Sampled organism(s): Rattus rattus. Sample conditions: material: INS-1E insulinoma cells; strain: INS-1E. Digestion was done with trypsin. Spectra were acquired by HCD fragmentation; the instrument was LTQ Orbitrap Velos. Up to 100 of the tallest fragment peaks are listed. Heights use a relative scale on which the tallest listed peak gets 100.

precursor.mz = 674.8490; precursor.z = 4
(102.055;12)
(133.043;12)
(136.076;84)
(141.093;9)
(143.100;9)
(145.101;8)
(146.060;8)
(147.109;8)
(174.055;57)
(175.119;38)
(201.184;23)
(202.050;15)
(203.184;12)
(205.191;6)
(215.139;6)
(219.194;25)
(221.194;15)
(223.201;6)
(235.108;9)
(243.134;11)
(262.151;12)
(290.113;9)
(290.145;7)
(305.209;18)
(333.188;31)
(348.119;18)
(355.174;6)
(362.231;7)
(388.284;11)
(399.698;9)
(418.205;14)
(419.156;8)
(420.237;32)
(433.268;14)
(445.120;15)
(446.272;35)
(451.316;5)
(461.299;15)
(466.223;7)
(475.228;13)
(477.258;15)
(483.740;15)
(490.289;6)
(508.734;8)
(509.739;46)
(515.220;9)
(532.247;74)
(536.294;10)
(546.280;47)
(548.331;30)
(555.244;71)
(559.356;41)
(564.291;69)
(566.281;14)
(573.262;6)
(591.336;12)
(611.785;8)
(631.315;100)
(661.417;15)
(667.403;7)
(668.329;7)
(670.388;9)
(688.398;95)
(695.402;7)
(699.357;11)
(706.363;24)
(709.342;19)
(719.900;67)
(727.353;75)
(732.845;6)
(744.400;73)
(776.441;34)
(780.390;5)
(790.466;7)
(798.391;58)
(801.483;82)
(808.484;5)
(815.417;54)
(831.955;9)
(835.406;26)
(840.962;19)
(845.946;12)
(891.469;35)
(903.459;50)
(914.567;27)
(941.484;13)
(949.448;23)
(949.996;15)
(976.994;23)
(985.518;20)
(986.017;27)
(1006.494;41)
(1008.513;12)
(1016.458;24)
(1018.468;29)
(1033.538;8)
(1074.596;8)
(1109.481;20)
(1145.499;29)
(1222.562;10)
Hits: {"(itraq8)-DGSYAW(diox)EIK(itraq8)DFLVNQDR": 0.90}
Explained intensity: 56% | Bond coverage: 16 of 16 | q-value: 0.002
Fragment ions: 102.055: E immonium; 136.076: Y immonium; 175.119: y1; 215.139: int EI-CO; 235.108: int YA; 243.134: int EI; 290.113: int AW(diox); 290.145: y2; 305.209: whole tag; 348.119: int W(diox)E; 418.205: y3; 419.156: int AW(diox)E; 420.237: b1; 477.258: b2; 515.220: y4-NH3; 532.247: y4; 536.294: a3; 546.280: b3-H2O; 548.331: int K(itraq8)D; 564.291: b3; 631.315: y5; 661.417: int IK(itraq8)D; 695.402: int K(itraq8)DF; 699.357: a4; 709.342: b4-H2O; 719.900: y9²⁺; 727.353: b4; 744.400: y6; 776.441: y10²⁺; 780.390: b5-H2O; 790.466: int EIK(itraq8)D; 798.391: b5; 808.484: int IK(itraq8)DF; 831.955: y11-H2O²⁺; 840.962: y11²⁺; 845.946: b9²⁺; 891.469: y7; 903.459: b10²⁺; 941.484: y12-NH3²⁺; 949.996: y12²⁺; 976.994: b11²⁺; 985.518: y13²⁺; 986.017: y13²⁺ iso1; 1006.494: y8; 1016.458: b6; 1033.538: b12²⁺; 1145.499: b7